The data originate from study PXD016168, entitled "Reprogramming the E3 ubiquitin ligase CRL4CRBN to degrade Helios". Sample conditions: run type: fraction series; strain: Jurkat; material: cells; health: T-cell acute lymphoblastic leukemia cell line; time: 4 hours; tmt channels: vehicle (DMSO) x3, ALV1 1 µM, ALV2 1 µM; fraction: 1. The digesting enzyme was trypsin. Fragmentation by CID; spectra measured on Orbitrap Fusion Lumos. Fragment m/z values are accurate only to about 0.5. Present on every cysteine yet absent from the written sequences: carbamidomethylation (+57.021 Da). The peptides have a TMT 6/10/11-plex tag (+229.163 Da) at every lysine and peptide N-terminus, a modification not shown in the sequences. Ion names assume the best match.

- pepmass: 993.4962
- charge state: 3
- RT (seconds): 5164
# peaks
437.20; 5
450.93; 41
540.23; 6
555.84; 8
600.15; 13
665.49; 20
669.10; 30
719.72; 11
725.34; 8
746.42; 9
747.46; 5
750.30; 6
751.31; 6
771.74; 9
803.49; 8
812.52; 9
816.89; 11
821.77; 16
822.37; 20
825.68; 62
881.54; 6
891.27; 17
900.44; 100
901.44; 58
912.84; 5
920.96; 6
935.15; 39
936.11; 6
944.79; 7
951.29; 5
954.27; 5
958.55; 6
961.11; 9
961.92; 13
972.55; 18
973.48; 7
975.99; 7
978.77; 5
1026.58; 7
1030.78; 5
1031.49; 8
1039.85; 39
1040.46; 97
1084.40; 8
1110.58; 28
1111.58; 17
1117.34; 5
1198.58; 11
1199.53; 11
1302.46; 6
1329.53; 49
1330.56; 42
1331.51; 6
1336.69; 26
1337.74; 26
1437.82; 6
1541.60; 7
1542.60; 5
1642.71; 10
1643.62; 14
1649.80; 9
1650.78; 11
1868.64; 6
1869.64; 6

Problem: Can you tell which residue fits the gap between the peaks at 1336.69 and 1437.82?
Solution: The match is threonine (T): gap 101.13, residue mass 101.05.

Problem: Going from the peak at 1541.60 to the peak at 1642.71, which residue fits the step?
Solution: Peak-to-peak difference 101.11; matches threonine (T), residue mass 101.05.

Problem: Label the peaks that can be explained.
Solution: 746.42: y5; 803.49: y6 +G; 900.44: y7 +P; 450.93: y7^2; 1110.58: y9 +PI; 555.84: y9^2; 1336.69: y11 +PE; 669.10: y11^2; 1437.82: y12 +T; 719.72: y12^2; 1649.80: y14 +PD; 825.68: y14^2; 891.27: y15^2 +M; 725.34: b5; 812.52: b6 +S; 972.55: b7 +C; 1198.58: b9 +PE; 600.15: b9^2; 1329.53: b10 +M; 665.49: b10^2; 1541.60: b12 +PD; 771.74: b12^2; 1642.71: b13 +T; 822.37: b13^2; 935.15: b15^2 +PE; 1040.46: b17^2 +PI; 437.20: b2-NH3; 816.89: y14-NH3^2 or y14-H2O^2; 747.46: y5+i; 901.44: y7+i; 973.48: b7+i; 1111.58: y9+i; 1330.56: b10+i; 1337.74: y11+i; 1542.60: b12+i; 1650.78: y14+i

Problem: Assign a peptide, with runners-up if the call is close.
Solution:
1. HSATVSCPEMPDTPEPIPGPGSEK [confident]

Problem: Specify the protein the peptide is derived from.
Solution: Isoform 2 of Interleukin-17 receptor A (IL17RA, Q96F46-2), residues 297 to 320.